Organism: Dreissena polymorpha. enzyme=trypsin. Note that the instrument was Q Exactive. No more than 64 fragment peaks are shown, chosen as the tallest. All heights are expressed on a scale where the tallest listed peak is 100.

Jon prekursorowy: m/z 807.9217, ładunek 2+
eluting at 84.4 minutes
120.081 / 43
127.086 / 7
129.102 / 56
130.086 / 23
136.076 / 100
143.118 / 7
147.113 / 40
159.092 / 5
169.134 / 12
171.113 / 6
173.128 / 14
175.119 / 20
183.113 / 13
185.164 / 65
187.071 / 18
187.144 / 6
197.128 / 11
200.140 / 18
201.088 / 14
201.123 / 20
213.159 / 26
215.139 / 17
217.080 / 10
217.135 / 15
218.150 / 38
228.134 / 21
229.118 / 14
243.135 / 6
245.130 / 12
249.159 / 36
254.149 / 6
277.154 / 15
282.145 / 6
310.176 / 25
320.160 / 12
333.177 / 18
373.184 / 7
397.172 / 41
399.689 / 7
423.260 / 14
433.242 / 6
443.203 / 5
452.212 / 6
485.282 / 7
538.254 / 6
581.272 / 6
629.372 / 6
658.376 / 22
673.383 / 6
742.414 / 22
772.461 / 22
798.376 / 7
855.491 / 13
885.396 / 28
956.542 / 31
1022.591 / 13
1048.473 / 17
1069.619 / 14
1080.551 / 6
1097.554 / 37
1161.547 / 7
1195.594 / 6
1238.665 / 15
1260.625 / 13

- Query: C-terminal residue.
  K, that is, lysine.

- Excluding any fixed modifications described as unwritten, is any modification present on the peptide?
  No modification to report.

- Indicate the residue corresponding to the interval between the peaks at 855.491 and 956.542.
  The spacing of 101.051 matches threonine (T), whose residue mass is 101.048.

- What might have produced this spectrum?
  #1 EGLDMLTIGYVIYK (0.90)

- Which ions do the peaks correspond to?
  136.076	immonium Y
129.102	y1-18
397.172	b4-18
147.113	y1
956.542	y8
310.176	y2
130.086	y1-17
742.414	y6
187.071	b2
423.260	y3
1069.619	y9
855.491	y7
320.160	internal-GYV
433.242	internal-IGYV
282.145	b3-18

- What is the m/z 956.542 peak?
  Ion y8 is the peak at m/z 956.542: the last 8 residues (TIGYVIYK), charge 1+.